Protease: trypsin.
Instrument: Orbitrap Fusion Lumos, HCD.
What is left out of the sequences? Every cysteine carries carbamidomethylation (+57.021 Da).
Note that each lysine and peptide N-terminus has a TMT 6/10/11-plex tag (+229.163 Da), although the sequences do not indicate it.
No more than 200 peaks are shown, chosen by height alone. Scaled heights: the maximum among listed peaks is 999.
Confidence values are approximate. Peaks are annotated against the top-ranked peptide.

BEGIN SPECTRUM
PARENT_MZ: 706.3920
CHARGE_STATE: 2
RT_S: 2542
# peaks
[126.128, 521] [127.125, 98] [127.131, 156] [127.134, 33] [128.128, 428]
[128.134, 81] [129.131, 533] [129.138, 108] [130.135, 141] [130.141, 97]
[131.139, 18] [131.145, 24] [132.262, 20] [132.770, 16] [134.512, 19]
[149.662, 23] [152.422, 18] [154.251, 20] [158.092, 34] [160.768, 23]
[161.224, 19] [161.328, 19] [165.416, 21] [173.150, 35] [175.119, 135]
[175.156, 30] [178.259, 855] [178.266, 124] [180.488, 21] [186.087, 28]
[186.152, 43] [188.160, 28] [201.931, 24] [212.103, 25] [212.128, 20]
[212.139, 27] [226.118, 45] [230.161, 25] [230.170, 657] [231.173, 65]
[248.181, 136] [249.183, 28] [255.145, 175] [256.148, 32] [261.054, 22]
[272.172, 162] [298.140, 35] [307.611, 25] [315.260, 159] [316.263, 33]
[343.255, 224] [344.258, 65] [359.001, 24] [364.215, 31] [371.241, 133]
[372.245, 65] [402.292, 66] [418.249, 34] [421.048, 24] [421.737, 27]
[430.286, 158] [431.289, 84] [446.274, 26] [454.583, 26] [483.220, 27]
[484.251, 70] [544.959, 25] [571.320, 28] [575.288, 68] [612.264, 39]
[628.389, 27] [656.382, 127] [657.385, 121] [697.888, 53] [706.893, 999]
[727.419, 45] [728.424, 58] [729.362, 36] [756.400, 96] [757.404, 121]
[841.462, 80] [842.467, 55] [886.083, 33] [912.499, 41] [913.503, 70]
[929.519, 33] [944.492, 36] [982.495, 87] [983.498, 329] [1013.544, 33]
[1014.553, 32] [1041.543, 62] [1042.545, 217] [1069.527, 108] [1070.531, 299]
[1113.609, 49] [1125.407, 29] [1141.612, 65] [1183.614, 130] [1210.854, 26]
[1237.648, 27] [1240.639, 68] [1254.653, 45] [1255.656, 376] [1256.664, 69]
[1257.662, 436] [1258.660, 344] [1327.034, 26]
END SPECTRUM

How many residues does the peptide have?
It has 11 residues.

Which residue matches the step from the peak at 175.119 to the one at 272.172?
Observed difference: 97.053. Matching residue: proline (P). Residue mass: 97.053.

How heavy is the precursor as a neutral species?
By the relation M = (m/z − 1.00728) × 2, M is 1410.769 Da.

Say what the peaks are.
175.12 [y1 +R] | 272.17 [y2 +P] | 371.24 [y3 +V] | 571.32 [y5 +AE] | 756.40 [y7 +AN] | 982.50 [y9 +PE] | 1069.53 [y10 +S] | 343.26 [b1 +L] | 430.29 [b2 +S] | 656.38 [b4 +PE] | 727.42 [b5 +A] | 841.46 [b6 +N] | 912.50 [b7 +A] | 1041.54 [b8 +E] | 158.09 [y1-17] | 255.15 [y2-17] | 315.26 [a1] | 402.29 [a2] | 628.39 [a4] | 1013.54 [a8] | 298.14 [PEA internal] | 483.22 [PEANA internal] | 612.26 [PEANAE internal] | 230.17 [whole tag] | 126.13 [reporter] | 127.13 [reporter] | 127.13 [reporter] | 127.13 [reporter] | 128.13 [reporter] | 128.13 [reporter] | 129.13 [reporter] | 129.14 [reporter] | 130.14 [reporter] | 130.14 [reporter] | 131.14 [reporter] | 131.15 [reporter] | 231.17 [whole tag iso1] | 256.15 [y2-17 iso1] | 316.26 [a1 iso1] | 344.26 [b1 iso1] | 372.25 [y3 iso1] | 431.29 [b2 iso1] | 842.47 [b6 iso1] | 1014.55 [a8 iso1]

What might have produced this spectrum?
LSPEANAEVPR
How sure: confident

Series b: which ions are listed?
b1, b2, b4, b5, b6, b7 and b8.

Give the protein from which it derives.
E3 ubiquitin-protein ligase NEURL3 (Neurl3, G3H1S1), residues 5 to 15.